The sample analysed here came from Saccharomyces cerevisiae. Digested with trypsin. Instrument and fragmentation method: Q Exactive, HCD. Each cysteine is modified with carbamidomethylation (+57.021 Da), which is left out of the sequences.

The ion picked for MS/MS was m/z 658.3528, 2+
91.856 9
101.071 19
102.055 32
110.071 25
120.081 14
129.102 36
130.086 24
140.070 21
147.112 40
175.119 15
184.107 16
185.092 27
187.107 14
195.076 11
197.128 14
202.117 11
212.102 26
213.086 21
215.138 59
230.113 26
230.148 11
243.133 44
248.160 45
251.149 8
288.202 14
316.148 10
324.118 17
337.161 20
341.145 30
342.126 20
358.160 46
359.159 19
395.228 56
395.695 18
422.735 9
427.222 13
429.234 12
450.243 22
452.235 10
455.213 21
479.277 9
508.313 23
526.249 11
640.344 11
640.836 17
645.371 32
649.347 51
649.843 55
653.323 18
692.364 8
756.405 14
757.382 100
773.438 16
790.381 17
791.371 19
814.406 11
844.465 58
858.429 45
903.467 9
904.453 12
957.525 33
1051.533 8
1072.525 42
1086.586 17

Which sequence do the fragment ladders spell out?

The precursor ion (m/z 658.3528, charge 2+) has a neutral mass of 1314.691 Da.

y series read C-terminus first; origin at water plus a proton (19.018):
y1 147.112: +128.094 = K
y2 248.160: +101.048 = T
y3 395.228: +147.068 = F
y4 508.313: +113.085 = L/I
y5 645.371: +137.058 = H
y7 844.465: +199.094 = tentatively A + Q, order unknown
y9 1086.586: +242.121 = tentatively E + L/I, or K + N, or N + Q, order unknown
From the last y ion to the whole peptide (MH+): 229.11 = tentatively Q + T, order unknown

b ions read from the N-terminal end; the starting point is a proton (1.007):
b2 230.113: +229.106 = tentatively Q + T, order unknown
b3 359.159: +129.046 = E

Joining the ladders at b 359.159 and y 844.465: 113.08 = L/I

These singly charged ions give only part of the sequence: <229.106>EL<199.094>HLFTK. Leu and Ile weigh the same, so both are written L.

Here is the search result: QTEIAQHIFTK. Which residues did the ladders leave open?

- QT: calculated 229.106, observed 229.106
- AQ: calculated 199.096, observed 199.094
Calculated mass 1314.693 Da; observed 1314.691 Da.

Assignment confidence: secure, 99%
Matched peaks:
215.138 → internal EI-CO
844.465 → y7+
395.228 → y3+
649.843 → parent-NH3++
649.347 → parent-H2O++
248.160 → y2+
243.133 → internal EI
147.112 → y1+
129.102 → y1-H2O+
102.055 → E immonium
645.371 → y5+
341.145 → b3-H2O+
212.102 → b2-H2O+
230.113 → b2+
110.071 → H immonium
130.086 → y1-NH3+
508.313 → y4+
450.243 → internal IAQH
213.086 → b2-NH3+
455.213 → b4-NH3+
342.126 → b3-NH3+
337.161 → internal AQH
101.071 → a1+
359.159 → b3+
791.371 → b7-NH3+
653.323 → b6-H2O+
395.695 → b7-H2O++
790.381 → b7-H2O+
1086.586 → y9+
756.405 → y6-NH3+
120.081 → F immonium
904.453 → b8-NH3+
526.249 → b5-NH3+
202.117 → a2+
230.148 → y2-H2O+
452.235 → b8-H2O++
422.735 → y7++
903.467 → b8-H2O+
479.277 → y8++
251.149 → internal HI